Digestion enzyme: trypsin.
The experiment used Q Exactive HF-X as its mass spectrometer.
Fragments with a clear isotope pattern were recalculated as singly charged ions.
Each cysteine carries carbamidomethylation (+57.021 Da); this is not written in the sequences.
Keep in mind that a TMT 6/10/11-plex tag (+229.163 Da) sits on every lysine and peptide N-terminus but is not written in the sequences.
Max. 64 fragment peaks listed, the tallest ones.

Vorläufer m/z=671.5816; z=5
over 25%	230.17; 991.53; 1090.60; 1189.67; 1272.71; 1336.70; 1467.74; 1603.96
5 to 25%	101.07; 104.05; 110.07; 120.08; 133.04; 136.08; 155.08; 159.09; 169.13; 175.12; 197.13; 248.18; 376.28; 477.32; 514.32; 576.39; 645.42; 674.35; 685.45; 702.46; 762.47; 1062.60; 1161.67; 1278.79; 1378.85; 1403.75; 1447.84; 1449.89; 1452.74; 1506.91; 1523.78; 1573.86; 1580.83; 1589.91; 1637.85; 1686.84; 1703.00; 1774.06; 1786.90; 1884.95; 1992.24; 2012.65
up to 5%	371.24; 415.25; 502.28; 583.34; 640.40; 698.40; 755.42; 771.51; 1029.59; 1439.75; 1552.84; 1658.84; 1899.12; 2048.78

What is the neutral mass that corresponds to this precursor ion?
3352.872 Da, obtained as 5 × (m/z − 1.00728).

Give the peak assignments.
376.28 = y1, 477.32 = y2, 576.39 = y3, 762.47 = y4, 1378.85 = y8, 1449.89 = y9, 1506.91 = y10, 1603.96 = y11, 1774.06 = y13, 702.46 = b2, 991.53 = b4, 1090.60 = b5, 1189.67 = b6, 1336.70 = b7, 1467.74 = b8, 1580.83 = b9, 1637.85 = b10, 1272.71 = b7-CH4SO, 1403.75 = b8-CH4SO, 1573.86 = b10-CH4SO, 1062.60 = a5, 1161.67 = a6, 1439.75 = a8, 1552.84 = a9, 155.08 = internal-PG, 640.40 = internal-PGAGK, 104.05 = immonium M, 133.04 = immonium C(cam), 159.09 = immonium W, 230.17 = tag ion

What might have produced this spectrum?
KDCEVVM(ox)MIGLPGAGKTTWVTK (prob. 95%); or KDCEVVMM(ox)IGLPGAGKTTWVTK (prob. 5%)

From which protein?
Heterogeneous nuclear ribonucleoprotein U (HNRNPU, Q00839), residues 495 to 516.

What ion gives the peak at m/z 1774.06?
The ion observed at m/z 1774.06 is y13. It represents the last 13 residues (GLPGAGKTTWVTK), charge 1+.

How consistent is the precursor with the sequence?
The expected m/z is 671.5819, making the error -0.5 ppm.